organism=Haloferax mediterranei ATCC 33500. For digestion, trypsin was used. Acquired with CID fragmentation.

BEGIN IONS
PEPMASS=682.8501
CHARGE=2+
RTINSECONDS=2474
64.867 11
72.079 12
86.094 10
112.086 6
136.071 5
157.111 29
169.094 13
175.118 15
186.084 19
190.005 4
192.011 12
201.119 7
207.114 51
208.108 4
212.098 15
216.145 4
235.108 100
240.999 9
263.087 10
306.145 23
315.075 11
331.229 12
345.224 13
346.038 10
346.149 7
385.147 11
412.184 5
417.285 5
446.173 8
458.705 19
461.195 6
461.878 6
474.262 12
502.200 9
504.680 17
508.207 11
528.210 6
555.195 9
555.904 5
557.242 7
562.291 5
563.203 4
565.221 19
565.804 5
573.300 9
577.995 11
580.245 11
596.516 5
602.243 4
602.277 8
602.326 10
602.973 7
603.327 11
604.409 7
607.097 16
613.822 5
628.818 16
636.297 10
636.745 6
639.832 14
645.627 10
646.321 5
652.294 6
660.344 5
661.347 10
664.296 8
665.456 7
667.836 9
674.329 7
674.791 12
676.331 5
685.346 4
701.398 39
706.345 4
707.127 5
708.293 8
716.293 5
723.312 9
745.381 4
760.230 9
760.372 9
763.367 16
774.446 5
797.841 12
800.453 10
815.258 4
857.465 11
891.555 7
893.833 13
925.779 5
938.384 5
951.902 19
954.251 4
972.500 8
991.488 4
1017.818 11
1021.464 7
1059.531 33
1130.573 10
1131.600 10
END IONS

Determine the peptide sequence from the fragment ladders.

The precursor's neutral mass is 1363.686 Da, given m/z 682.8501 and charge 2+.

The y series is read from the C-terminus and starts from water plus a proton (19.018):
y1 175.118: +156.100 = R
y3 345.224: +170.106 = possibly A + V, or G + L/I
y4 474.262: +129.038 = E
y5 602.326: +128.064 = Q
y6 701.398: +99.072 = V
y7 800.453: +99.055 = V
y9 972.500: +172.047 = possibly D + G
y10 1059.531: +87.031 = S
y11 1130.573: +71.042 = A
Mass difference, last y ion to MH+: 234.12 = possibly A + Y, or F + S, or H + P

b series from the N-terminal end, starting value H+ (1.007):
b2 235.108: +234.101 = possibly A + Y, or F + S, or H + P
b3 306.145: +71.037 = A
b5 508.207: +202.062 = possibly A + M, or D + S
b6 565.221: +57.014 = G
b7 664.296: +99.075 = V
b8 763.367: +99.071 = V

Given the precursor mass, the b ion at 508.207 and the y ion at 972.500 break bonds that are 115.01 apart: D

Reading, N- to C-terminus: <234.101>ASDGVVQE<170.106>R (unresolved stretches are given as masses).

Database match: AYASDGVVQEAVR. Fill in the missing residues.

234.101: AY, 234.100 by calculation
170.106: AV, 170.106 by calculation
The peptide's calculated mass is 1363.673 Da.

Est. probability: 99%
Labelled peaks: y1+ (175.118) | y3+ (345.224) | y4+ (474.262) | y5+ (602.326) | y6+ (701.398) | y7+ (800.453) | y9+ (972.500) | y10+ (1059.531) | y11+ (1130.573) | y11++ (565.804) | b2+ (235.108) | b3+ (306.145) | b5+ (508.207) | b6+ (565.221) | b7+ (664.296) | b8+ (763.367) | a2+ (207.114) | a7+ (636.297) | p-NH3++ (674.329) | immonium V (72.079) | immonium R-NH3 (112.086)